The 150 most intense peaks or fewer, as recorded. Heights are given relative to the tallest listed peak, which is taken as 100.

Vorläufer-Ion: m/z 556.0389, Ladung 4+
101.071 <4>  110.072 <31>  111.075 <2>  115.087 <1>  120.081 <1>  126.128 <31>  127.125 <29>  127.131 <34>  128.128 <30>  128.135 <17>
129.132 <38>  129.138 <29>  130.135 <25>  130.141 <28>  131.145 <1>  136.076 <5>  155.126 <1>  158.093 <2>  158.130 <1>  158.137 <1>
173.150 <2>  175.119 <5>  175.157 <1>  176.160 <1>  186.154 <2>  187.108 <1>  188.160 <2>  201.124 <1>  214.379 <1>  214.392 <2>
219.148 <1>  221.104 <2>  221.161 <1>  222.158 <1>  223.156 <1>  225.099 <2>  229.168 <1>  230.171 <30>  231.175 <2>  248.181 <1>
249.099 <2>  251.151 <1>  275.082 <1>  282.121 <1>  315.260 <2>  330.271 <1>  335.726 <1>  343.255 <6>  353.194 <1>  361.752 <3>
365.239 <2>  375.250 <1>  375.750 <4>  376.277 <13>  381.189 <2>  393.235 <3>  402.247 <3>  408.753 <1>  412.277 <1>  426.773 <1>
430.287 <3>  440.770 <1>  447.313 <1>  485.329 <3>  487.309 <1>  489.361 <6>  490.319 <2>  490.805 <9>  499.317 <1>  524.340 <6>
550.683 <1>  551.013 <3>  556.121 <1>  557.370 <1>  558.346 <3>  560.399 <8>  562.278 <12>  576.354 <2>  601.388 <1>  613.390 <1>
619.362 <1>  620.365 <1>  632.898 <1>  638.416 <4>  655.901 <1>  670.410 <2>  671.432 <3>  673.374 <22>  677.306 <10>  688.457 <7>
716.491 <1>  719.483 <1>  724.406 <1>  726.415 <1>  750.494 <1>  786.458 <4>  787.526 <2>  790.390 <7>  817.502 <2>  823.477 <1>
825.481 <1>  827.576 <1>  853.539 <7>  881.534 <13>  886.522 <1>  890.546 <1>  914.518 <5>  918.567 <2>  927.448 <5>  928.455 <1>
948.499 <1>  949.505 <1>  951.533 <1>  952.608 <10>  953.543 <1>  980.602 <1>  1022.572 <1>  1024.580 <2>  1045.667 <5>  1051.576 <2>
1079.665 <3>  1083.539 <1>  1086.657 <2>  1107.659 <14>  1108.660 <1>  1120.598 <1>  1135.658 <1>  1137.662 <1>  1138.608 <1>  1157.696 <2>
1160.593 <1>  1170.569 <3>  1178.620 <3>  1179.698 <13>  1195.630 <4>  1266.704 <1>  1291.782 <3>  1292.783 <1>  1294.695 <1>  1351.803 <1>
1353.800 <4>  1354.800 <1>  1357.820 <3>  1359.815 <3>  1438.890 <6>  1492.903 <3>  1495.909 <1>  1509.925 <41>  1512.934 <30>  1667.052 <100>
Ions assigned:
ion	m/z
y1 +R	175.119
y4 +GGL	402.247
y5 +C[+57.0215]	562.278
y6 +D	677.306
y7 +L	790.390
y8 +H	927.448
y10 +GV	1083.539
y11 +S	1170.569
b1 +[+229.1629]-L	343.255
b2 +S	430.287
b3 +Q	558.346
b4 +D	673.374
b5 +L	786.458
b6 +Q	914.518
b7 +H	1051.576
b8 +S	1138.608
b9 +G	1195.630
b10 +V	1294.695
y1-17	158.093
b2-18	412.277
b8-18	1120.598
a1	315.260
a6	886.522
a10	1266.704
int. C[+57.0215]GG	275.082
int. HSG	282.121
int. HSGV	381.189
imm Q	101.071
imm H	110.072
cleaved tag	230.171
tag reporter	126.128
tag reporter	127.125
tag reporter	127.131
tag reporter	128.128
tag reporter	128.135
tag reporter	129.132
tag reporter	129.138
tag reporter	130.135
tag reporter	130.141
tag reporter	131.145
imm H 13C	111.075
cleaved tag 13C	231.175
y8 13C	928.455
Sequences that fit:
- [+229.1629]-LSQDLQHSGVHLDC[+57.0215]GGLR (99%)
Formula: C90[13C]4H154N29[15N]O30S
Calculated monoisotopic mass: 2220.1272 Da
Precursor error: -0.3 ppm
Intensity explained: 51%
From protein: Transcription factor Gibbin (AHDC1, Q5TGY3)
Residues: 134-151
Protein's organism: Homo sapiens
Order taken from the database: G15-L17

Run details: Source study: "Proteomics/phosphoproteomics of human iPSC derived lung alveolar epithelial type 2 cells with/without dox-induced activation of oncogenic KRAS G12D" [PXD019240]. Organism: Homo sapiens. Sample conditions: strain: iPSC line with NKX2-1 GFP and SFTPC tdTomato reporters; material: iPSC-derived alveolar epithelial type 2 cells; genotype: doxycycline-inducible KRAS G12D in AAVS1; extract: whole proteome; tmt mix: doxycycline vs vehicle. enzyme=trypsin. MS used: Q Exactive HF-X. Where isotope peaks gave a fragment's charge, it was converted to its singly charged m/z.